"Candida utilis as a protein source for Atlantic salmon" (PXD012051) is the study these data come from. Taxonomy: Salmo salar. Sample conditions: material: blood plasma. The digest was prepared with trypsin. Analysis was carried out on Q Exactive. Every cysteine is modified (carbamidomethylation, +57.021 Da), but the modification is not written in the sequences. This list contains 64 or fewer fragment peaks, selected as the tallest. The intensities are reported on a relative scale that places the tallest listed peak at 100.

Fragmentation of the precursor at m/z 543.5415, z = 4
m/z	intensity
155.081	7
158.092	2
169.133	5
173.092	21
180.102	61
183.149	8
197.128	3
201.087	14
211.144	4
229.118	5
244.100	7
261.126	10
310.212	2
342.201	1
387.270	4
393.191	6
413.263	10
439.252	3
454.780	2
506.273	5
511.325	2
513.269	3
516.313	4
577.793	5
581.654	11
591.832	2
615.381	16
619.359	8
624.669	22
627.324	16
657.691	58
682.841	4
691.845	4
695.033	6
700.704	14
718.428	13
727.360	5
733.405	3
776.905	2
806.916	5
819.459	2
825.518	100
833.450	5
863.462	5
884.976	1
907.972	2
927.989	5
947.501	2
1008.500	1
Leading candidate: AEVELCRPLRNDVLISMR
Estimated probability: 0.99
Modifications: only the fixed ones
Elemental formula: C91H159N29O28S2
Precursor mass error: +0.8 ppm
Backbone bonds with an ion: 10 of 17
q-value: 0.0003
Peak assignments: y(1)-NH3+ at 158.092; a(2)+ at 173.092; internal-PL-CO at 183.149; b(2)+ at 201.087; internal-PL at 211.144; internal-EV at 229.118; internal-VEL at 342.201; y(3)+ at 393.191; y(4)+ at 506.273; y(14)+++ at 581.654; y(5)+ at 619.359; y(15)+++ at 624.669; y(16)+++ at 657.691; y(17)+++ at 700.704; y(6)+ at 718.428; b(12)++ at 727.360; b(13)++ at 776.905; y(13)-NH3++ at 806.916; y(7)+ at 833.450; y(14)-NH3++ at 863.462; y(15)-NH3++ at 927.989; y(8)+ at 947.501
Likely interfering peptide: LM(+15.99)PIVEIVR, charge 2, m/z 543.32; its peaks: b(2)+ at 261.126; y(3)+ at 387.270; y(4)+ at 516.313; y(5)+ at 615.381; y(7)+ at 825.518